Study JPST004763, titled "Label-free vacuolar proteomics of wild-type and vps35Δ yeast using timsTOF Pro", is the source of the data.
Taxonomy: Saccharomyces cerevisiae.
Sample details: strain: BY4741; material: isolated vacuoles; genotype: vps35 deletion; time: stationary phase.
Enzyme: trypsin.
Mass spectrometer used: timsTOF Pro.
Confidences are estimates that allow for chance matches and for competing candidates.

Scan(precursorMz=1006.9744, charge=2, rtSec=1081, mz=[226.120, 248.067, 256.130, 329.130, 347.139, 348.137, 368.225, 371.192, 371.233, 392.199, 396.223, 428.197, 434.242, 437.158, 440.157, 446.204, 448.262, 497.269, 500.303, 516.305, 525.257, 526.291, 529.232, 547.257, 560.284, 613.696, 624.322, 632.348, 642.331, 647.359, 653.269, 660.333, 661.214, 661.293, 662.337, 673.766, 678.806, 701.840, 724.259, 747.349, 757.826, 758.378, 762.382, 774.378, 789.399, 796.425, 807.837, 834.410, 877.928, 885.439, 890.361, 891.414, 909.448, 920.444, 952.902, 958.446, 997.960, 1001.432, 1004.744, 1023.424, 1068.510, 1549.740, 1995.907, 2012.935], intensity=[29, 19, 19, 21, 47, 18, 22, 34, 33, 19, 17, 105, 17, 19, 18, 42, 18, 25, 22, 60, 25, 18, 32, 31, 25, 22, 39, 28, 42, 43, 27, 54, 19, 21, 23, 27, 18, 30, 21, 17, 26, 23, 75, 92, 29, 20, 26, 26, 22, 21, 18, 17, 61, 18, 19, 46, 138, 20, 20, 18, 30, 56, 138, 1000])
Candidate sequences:
- VC[Carbamidomethyl]SVTLNGDGTFDMQQLK [confident]
Molecular formula: C84H137N23O30S2 | Matched intensity: 62% | Cleavages seen: 9 of 17 | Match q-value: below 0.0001 | Protein: Putative glucokinase-2 (EMI2, Q04409) | Species: Saccharomyces cerevisiae | Order not shown by the fragments: V1-S3, G8-T11, Q15-K18
Ions assigned: 516.305 is y4 | 647.359 is y5 | 762.382 is y6 | 909.448 is y7 | 347.139 is b3 | 446.204 is b4 | 547.257 is b5 | 660.333 is b6 | 774.378 is b7 | 371.233 is y3-NH3 | 525.257 is y9-H2O++ | 1549.740 is y14-H2O | 329.130 is b3-H2O | 428.197 is b4-H2O | 642.331 is b6-H2O | 997.960 is precursor-H2O++ | 2012.935 is precursor